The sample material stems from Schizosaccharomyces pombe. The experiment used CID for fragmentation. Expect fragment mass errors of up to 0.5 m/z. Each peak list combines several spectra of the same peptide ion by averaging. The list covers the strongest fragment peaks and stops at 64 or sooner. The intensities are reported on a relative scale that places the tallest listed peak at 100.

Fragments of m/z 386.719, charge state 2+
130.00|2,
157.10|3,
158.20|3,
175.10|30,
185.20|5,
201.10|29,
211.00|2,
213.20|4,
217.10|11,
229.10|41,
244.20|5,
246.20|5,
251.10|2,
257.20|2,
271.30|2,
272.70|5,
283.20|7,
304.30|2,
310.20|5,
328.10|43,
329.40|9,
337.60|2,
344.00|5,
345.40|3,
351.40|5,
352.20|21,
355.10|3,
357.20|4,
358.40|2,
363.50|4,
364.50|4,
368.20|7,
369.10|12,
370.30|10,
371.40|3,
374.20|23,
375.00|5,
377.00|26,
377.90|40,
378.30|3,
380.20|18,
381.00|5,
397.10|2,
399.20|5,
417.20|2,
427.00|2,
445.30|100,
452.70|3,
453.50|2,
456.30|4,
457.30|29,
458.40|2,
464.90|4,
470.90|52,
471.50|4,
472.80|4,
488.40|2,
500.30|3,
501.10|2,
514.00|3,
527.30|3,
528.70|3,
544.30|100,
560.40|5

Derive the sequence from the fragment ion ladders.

The precursor has m/z 386.719 and charge 2+, which gives a neutral mass of 771.423 Da.

Reading the y ions from the C-terminus, with water plus a proton (19.018) as the start:
y1 175.10: +156.08 = R
y2 246.20: +71.10 = A
y3 374.20: +128.00 = K/Q
y4 445.30: +71.10 = A
y5 544.30: +99.00 = V
From the last y ion to the intact peptide (MH+): 228.13 = a gap that could be D + L/I, or E + V, or M + P, or N + N

Take a proton (1.007) as the start and read the b series from the N-terminus:
b2 229.10: +228.09 = a gap that could be D + L/I, or E + V, or M + P, or N + N
b3 328.10: +99.00 = V
b4 399.20: +71.10 = A
From the end of the b ladder to the whole peptide (MH+, less water): 355.22 = an unread stretch

From these steps alone: <gap 228.09>VA(K/Q)AR.

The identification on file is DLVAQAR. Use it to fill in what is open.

228.09 Da is DL, whose residues add up to 228.111.
The whole peptide comes to 771.424 Da, against 771.423 measured.

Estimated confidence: firm
Peak identities: 157.10 [y1-H2O]; 175.10 [y1]; 201.10 [a2]; 229.10 [b2]; 246.20 [y2]; 310.20 [b3-H2O]; 328.10 [b3]; 329.40 [y6++]; 357.20 [y3-NH3]; 374.20 [y3]; 377.90 [p-H2O++]; 399.20 [b4]; 445.30 [y4]; 544.30 [y5]